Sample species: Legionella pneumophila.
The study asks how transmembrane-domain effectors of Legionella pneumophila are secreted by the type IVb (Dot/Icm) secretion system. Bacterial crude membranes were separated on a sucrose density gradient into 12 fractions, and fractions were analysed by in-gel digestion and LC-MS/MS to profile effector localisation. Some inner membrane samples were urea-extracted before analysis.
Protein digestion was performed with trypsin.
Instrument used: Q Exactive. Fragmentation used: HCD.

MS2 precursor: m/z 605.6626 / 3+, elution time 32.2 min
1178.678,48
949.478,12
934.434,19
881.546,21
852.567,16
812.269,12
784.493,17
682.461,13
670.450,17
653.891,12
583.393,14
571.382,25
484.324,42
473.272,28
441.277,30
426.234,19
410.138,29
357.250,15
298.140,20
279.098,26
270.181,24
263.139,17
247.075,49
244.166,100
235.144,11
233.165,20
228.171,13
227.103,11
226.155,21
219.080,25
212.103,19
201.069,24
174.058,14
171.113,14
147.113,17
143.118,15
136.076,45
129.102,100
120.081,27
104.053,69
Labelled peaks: 147.113 [y1 +K]; 244.166 [y2 +P]; 357.250 [y3 +L]; 571.382 [y5 +TL]; 670.450 [y6 +V]; 784.493 [y7 +N]; 881.546 [y8 +P]; 441.277 [y8^2]; 1178.678 [y11 +PEA]; 653.891 [y12^2 +K]; 247.075 [b2 +MD]; 410.138 [b3 +Y]; 934.434 [b8]; 129.102 [y1-H2O]; 226.155 [y2-H2O]; 219.080 [a2]; 212.103 [int PN]; 227.103 [int PE]; 228.171 [int VK]; 235.144 [int YV-CO]; 263.139 [int YV]; 279.098 [int DY]; 298.140 [int PEA]; 426.234 [int KPEA]; 104.053 [M immonium]; 136.076 [Y immonium]
Peptide call: MDYVKPEAPNVTLLPK (99%)
Elemental formula: C83H135N19O24S | Monoisotopic mass: 1813.9648 Da | Share of listed intensity explained: 74% | Protein match: DotC (dotC, A0A128XJK1) | Precursor neutral mass: 1813.966 Da | Cleavage: one end was not made by the enzyme | Order taken from the database: M1-D2, P6-A8, T12-L13